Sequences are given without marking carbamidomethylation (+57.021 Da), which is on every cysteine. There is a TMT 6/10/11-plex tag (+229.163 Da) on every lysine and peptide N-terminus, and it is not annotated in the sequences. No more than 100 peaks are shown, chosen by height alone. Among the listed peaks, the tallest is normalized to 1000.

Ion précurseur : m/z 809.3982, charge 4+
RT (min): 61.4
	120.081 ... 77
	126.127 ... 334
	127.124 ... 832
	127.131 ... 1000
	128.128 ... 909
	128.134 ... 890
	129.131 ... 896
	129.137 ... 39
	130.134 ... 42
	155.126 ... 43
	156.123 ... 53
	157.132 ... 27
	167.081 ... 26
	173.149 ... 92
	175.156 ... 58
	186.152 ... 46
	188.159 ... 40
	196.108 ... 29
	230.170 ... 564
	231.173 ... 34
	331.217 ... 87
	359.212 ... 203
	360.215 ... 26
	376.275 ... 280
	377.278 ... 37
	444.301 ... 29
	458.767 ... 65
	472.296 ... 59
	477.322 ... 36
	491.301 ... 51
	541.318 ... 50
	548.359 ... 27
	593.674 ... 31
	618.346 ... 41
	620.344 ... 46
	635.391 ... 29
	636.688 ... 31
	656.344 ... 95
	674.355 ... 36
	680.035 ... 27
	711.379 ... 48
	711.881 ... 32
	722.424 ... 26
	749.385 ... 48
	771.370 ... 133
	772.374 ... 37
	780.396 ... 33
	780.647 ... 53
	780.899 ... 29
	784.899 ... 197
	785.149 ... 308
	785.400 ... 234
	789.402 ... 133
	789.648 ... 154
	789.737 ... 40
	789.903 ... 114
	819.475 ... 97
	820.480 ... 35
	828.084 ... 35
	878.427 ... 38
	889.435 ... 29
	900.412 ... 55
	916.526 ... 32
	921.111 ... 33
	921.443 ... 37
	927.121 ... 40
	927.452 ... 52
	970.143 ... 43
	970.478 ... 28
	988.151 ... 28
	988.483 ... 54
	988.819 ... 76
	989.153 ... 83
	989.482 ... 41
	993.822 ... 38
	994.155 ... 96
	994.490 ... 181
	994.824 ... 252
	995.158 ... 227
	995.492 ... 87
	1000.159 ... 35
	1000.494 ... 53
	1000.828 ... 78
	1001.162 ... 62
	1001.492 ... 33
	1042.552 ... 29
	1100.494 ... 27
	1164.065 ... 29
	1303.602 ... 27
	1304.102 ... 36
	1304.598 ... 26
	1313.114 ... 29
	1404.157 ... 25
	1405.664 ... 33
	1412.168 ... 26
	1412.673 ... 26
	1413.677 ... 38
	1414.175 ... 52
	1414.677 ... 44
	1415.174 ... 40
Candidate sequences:
1. EIS(ph)DDEAEEEKGEKEEEDK | firm
Formula: C121[13C]16H221N26[15N]4O56P
Explained intensity: 70%
Order not shown by the fragments: S3-D5, E6-E9, G12-E13
Fragment annotation: 127.131 tag reporter, 128.128 tag reporter, 129.131 tag reporter, 128.134 tag reporter, 127.124 tag reporter, 230.170 cleaved tag, 126.127 tag reporter, 785.149 parent-H3PO4^4 13C, 376.275 y1, 785.400 parent-H3PO4^4 13C2, 359.212 b1, 784.899 parent-H3PO4^4, 789.402 y14^3, 771.370 b5-H3PO4, 656.344 b4-H3PO4, 331.217 a1, 472.296 b2, 900.412 b6-H3PO4, 491.301 y2, 541.318 b3-H3PO4, 749.385 y4, 711.379 y8^2, 620.344 y3, 130.134 tag reporter, 618.346 y6^2, 789.737 y14^3 13C, 129.137 tag reporter, 878.427 y5, 772.374 b5-H3PO4 13C, 377.278 y1 13C, 674.355 y7-NH3^2, 231.173 cleaved tag 13C, 711.881 y8^2 13C, 636.688 y10^3, 593.674 y9^3, 444.301 a2, 1100.494 b8-H3PO4, 360.215 b1 13C

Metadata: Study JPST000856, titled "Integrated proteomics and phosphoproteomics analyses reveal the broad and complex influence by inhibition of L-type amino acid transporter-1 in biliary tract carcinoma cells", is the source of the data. Sampled organism(s): Homo sapiens. Experimental condition: strain: KKU-055; material: biliary tract cancer cells; extract: IMAC phosphopeptide enrichment. Proteins were cut into peptides with trypsin. The data come from Q Exactive.